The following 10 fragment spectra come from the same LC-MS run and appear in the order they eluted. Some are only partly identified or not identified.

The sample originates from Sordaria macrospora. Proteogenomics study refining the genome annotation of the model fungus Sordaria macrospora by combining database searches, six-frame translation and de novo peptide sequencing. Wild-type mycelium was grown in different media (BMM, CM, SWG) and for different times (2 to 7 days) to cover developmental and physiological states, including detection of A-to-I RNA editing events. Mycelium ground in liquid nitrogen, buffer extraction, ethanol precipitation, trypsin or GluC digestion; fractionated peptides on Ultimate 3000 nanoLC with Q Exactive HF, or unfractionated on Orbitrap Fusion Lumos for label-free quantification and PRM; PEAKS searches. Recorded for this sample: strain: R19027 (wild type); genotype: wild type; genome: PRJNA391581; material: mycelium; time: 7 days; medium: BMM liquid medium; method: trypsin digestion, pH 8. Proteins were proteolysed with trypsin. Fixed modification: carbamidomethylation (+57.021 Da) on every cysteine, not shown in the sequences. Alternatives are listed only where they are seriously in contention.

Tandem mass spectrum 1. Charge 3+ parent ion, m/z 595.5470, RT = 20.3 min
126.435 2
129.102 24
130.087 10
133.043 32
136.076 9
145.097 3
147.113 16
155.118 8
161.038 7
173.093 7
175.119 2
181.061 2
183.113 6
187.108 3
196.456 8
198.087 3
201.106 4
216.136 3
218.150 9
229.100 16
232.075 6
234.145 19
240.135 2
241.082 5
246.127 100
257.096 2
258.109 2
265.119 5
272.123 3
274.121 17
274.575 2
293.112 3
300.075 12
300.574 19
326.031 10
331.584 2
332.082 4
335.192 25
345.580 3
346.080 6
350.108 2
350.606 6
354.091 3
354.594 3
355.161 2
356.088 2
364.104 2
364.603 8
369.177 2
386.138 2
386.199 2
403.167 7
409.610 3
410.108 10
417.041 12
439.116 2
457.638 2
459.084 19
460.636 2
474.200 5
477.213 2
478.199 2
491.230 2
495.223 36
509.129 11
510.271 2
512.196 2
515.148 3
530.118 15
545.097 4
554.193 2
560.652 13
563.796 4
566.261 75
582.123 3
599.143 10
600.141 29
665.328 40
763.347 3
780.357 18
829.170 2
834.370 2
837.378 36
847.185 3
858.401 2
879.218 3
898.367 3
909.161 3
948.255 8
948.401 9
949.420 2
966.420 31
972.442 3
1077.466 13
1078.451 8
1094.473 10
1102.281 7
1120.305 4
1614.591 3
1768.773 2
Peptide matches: no confident match
Precursor neutral mass: 1783.619 Da

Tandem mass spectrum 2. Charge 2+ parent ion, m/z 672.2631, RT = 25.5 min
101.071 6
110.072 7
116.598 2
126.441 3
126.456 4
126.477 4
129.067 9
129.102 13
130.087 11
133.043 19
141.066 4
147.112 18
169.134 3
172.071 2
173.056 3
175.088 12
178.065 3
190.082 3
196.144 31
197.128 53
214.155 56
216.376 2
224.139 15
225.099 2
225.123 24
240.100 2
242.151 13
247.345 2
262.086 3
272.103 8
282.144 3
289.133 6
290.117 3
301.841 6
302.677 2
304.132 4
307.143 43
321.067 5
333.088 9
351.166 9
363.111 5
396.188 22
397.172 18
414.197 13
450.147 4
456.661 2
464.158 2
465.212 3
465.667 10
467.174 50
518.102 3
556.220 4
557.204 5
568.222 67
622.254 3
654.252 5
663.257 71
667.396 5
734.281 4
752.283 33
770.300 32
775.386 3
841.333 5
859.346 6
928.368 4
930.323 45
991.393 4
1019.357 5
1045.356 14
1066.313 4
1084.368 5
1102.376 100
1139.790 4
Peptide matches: unassigned
Precursor neutral mass: 1342.512 Da

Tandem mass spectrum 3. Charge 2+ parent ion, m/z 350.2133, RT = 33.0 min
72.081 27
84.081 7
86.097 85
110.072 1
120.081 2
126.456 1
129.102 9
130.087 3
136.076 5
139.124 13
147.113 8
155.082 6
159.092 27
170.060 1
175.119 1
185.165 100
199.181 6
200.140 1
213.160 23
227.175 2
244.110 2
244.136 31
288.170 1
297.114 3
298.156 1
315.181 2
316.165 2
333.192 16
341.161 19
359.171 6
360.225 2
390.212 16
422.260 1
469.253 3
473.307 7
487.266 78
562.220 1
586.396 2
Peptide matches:
* VIPGTGR, very low, 35%
* something unlisted, medium, 65%
Precursor neutral mass: 698.412 Da
Assigned peaks: 72.081 is imm. V, 86.097 is imm. L/I, 155.082 is internal-PG, 175.119 is y1, 185.165 is a2, 213.160 is b2, 244.136 is y5²⁺, 315.181 is y3-H2O, 316.165 is y3-NH3, 333.192 is y3, 390.212 is y4, 469.253 is y5-H2O, 487.266 is y5

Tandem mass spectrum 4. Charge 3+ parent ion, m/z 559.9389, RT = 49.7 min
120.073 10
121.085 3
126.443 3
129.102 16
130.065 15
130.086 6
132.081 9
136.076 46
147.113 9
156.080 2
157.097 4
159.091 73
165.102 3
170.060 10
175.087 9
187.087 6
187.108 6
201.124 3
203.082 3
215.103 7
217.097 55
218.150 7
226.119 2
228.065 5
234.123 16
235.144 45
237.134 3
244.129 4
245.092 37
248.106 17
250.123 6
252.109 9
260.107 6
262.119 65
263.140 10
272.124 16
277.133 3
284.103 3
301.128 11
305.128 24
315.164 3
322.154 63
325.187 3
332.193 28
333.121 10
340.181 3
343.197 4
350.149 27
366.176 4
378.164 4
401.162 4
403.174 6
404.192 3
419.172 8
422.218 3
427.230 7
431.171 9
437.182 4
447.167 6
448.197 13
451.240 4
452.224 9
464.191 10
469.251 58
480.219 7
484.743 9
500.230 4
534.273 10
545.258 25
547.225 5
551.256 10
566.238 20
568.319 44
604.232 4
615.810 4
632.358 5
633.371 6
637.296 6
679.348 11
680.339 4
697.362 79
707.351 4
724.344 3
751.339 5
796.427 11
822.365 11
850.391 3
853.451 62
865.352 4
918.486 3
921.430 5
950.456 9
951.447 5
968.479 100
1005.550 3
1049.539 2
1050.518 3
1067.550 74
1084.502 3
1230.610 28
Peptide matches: unassigned
Precursor neutral mass: 1676.795 Da

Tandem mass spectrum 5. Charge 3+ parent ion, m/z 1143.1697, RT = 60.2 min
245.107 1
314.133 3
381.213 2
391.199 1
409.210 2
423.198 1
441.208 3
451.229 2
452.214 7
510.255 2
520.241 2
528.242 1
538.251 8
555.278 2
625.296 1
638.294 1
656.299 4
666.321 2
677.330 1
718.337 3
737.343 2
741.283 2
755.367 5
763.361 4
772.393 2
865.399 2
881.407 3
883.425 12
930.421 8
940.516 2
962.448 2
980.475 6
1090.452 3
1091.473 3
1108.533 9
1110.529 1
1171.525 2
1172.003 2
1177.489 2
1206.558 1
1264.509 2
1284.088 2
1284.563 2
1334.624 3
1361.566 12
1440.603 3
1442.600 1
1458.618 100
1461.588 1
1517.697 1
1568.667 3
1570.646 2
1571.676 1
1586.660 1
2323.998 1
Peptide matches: unidentified
Precursor neutral mass: 3426.487 Da

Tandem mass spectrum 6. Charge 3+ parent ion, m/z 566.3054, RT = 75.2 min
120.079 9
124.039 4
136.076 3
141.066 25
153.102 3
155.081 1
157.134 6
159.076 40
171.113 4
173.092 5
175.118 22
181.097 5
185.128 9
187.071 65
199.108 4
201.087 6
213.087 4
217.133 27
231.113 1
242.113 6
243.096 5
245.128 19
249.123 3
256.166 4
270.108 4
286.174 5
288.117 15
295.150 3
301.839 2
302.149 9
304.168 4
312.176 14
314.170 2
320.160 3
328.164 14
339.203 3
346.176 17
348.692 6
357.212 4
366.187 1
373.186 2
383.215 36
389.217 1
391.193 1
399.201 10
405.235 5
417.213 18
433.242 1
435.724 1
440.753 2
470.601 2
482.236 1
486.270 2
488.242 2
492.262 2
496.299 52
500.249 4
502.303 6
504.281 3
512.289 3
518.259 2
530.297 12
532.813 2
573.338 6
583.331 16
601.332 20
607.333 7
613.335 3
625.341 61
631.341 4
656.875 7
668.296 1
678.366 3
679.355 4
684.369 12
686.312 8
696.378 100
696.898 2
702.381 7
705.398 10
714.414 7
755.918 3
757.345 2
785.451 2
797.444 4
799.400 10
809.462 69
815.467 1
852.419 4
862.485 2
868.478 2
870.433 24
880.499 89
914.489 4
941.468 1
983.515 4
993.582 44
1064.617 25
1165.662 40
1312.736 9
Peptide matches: none found
Precursor neutral mass: 1695.894 Da

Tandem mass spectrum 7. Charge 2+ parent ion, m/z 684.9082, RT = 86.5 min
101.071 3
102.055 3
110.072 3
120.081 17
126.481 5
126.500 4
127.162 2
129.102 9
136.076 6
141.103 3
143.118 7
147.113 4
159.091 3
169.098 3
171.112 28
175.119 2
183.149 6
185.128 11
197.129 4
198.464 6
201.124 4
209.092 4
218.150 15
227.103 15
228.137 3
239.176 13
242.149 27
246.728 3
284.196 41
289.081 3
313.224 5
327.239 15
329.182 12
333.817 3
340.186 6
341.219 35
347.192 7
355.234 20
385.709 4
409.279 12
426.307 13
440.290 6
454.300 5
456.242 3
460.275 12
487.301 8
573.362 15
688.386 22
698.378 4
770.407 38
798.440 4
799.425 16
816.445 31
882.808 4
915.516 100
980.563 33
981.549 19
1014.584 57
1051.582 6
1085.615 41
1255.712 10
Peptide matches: unknown
Precursor neutral mass: 1367.802 Da

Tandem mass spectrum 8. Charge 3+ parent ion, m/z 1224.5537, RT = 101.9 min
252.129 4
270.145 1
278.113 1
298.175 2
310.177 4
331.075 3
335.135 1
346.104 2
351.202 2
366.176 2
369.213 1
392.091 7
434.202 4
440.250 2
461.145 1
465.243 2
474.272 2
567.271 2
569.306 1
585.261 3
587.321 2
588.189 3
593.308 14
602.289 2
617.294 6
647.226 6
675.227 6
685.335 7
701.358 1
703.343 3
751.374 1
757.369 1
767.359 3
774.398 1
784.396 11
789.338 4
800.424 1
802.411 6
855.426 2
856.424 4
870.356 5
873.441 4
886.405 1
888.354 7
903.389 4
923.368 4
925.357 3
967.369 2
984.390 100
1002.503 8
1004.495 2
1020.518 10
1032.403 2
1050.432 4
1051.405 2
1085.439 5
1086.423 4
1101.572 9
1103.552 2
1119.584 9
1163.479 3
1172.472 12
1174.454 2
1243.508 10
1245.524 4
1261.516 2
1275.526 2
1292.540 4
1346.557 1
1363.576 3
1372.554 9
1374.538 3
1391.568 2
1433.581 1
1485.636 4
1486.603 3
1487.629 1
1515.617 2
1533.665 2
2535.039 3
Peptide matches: unknown
Precursor neutral mass: 3670.639 Da

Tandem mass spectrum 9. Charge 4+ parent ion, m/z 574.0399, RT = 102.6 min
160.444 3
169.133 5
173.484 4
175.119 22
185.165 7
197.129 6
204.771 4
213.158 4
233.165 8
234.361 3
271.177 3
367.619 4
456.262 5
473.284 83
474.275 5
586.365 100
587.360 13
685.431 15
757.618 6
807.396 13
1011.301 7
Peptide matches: none found
Precursor neutral mass: 2292.130 Da

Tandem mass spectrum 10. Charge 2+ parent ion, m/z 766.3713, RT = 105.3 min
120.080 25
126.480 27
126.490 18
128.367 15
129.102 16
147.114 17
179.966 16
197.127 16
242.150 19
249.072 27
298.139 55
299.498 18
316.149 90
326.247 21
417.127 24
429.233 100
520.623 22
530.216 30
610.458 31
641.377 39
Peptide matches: not identified
Precursor neutral mass: 1530.728 Da